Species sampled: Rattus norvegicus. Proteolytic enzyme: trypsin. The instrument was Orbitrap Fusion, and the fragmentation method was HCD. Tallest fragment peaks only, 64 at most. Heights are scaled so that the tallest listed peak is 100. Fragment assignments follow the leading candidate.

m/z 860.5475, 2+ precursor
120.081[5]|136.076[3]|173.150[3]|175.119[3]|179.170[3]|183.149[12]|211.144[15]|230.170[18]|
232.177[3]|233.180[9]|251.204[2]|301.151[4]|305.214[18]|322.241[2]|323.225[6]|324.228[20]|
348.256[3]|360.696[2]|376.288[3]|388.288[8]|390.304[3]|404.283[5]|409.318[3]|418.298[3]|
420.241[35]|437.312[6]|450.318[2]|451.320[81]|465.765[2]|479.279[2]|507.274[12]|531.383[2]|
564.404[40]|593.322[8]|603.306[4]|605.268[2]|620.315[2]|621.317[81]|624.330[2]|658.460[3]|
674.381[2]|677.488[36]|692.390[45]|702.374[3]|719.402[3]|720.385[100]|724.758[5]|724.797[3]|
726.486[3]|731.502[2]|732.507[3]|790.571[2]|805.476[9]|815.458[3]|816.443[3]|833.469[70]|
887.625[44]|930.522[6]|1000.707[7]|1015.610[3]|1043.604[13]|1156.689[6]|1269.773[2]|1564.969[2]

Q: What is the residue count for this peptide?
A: Its length is 10 residues.

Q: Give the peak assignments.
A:
y1 +K[+304.2071]	451.320
y2 +I	564.404
y3 +I	677.488
y4 +I	790.571
y5 +P	887.625
y6 +L	1000.707
b1 +[+304.2071]-D	420.241
b2 +S	507.274
b3 +N	621.317
b4 +V	720.385
b5 +L	833.469
b6 +P	930.522
b7 +I	1043.604
b8 +I	1156.689
b9 +I	1269.773
b3-H2O	603.306
b4-H2O	702.374
b5-H2O	815.458
b5-NH3	816.443
a2	479.279
a3	593.322
a4	692.390
a5	805.476
a7	1015.610
int(LP-CO)	183.149
int(LP)	211.144
int(SNV)	301.151
int(LPI)	324.228
int(LPII)	437.312
whole tag	305.214

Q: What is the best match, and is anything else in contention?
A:
1. [+304.2071]-DSNVLPIIIK[+304.2071] (0.99)

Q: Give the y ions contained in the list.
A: y1, y2, y3, y4, y5 and y6.

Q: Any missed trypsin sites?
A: No site was missed.

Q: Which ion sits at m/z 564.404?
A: m/z 564.404 = y2; the last 2 residues (IK), charge 1+.

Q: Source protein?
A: Translation initiation factor IF-2, mitochondrial (Mtif2, A0ABZ3NN93), residues 515 to 524.